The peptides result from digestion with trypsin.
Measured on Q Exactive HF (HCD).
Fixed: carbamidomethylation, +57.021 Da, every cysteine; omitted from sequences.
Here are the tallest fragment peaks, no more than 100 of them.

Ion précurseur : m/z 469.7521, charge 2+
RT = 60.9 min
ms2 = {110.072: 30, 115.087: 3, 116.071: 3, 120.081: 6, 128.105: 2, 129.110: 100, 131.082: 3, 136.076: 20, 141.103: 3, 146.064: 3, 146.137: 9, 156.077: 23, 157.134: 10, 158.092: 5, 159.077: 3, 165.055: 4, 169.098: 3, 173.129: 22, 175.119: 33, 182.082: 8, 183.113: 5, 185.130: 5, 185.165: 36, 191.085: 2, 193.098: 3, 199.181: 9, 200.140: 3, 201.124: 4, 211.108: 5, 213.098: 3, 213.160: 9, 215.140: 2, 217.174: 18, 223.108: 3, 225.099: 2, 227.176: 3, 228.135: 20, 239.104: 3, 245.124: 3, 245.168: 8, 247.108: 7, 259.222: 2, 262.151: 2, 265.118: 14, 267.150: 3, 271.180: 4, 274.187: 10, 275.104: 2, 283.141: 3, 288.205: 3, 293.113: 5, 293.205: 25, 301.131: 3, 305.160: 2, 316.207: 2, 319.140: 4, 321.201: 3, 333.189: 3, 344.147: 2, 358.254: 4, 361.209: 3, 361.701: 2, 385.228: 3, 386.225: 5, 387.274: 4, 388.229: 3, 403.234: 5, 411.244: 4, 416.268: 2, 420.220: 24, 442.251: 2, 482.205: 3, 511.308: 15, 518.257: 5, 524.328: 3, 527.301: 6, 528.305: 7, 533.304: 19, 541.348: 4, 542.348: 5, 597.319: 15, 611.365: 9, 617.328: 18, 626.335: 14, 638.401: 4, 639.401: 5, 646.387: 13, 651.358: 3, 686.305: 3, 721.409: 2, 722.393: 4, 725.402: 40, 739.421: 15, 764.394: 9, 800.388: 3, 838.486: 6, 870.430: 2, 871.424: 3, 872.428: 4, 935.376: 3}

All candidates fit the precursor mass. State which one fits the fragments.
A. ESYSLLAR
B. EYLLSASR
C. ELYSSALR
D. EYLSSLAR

EYLLSASR, option B. Match counts for b and y ions: 2 for A, 7 for B, 4 for C and 5 for D.

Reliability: 99%
Ion assignments:
mz,ion
175.119,y1
420.220,y4
136.076,immonium Y
533.304,y5
265.118,a2
646.387,y6
158.092,y1-NH3
293.113,b2
333.189,y3
245.124,y2-NH3
275.104,b2-H2O
262.151,y2